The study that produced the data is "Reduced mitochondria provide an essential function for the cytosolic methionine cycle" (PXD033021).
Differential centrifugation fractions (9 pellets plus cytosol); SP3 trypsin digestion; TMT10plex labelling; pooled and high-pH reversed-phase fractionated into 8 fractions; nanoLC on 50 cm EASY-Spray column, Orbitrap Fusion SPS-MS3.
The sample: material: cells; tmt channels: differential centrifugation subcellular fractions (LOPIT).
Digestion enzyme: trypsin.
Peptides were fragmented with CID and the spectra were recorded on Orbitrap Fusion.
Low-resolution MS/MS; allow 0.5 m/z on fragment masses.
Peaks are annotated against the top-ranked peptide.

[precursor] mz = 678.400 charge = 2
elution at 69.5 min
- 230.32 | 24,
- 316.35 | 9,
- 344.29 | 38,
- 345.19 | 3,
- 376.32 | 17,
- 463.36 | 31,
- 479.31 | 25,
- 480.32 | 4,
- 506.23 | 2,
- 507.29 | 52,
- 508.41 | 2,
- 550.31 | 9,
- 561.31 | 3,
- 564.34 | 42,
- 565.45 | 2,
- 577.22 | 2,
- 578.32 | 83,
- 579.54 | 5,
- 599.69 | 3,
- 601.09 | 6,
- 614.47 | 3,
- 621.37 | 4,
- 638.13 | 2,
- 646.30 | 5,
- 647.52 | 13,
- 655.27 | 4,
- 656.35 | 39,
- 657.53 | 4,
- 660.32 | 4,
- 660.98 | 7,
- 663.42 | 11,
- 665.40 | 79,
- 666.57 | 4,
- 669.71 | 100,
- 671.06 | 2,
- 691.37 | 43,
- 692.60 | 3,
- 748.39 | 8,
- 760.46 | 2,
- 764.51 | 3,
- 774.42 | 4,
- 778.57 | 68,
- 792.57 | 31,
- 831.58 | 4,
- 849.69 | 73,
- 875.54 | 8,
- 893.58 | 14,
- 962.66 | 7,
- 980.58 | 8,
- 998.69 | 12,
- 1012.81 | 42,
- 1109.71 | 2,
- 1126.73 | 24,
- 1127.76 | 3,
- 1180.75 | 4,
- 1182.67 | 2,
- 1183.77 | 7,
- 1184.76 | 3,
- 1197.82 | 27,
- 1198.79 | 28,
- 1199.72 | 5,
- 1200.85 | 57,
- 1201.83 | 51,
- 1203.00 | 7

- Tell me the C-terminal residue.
  K, that is, lysine.

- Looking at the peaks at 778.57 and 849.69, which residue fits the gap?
  Peak-to-peak difference 71.12; matches alanine (A), residue mass 71.04.

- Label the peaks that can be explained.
  - a1, 316.35
- b1, 344.29
- y1, 376.32
- y2, 463.36
- a2, 479.31
- b2, 507.29
- b2 M+1, 508.41
- a3, 550.31
- b3-NH3, 561.31
- y3, 564.34
- y3 M+1, 565.45
- b3, 578.32
- y4-H2O, 647.52
- a4, 663.42
- y4, 665.40
- y4 M+1, 666.57
- precursor-H2O 2+, 669.71
- b4, 691.37
- y5-H2O, 760.46
- a5, 764.51
- b5-H2O, 774.42
- y5, 778.57
- b5, 792.57
- y6-H2O, 831.58
- y6, 849.69
- b6-H2O, 875.54
- b6, 893.58
- b7-H2O, 962.66
- b7, 980.58
- y7, 1012.81

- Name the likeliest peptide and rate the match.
  [TMT6plex]-NYALTTSK[TMT6plex]
ID confidence: 99%
Runners-up: none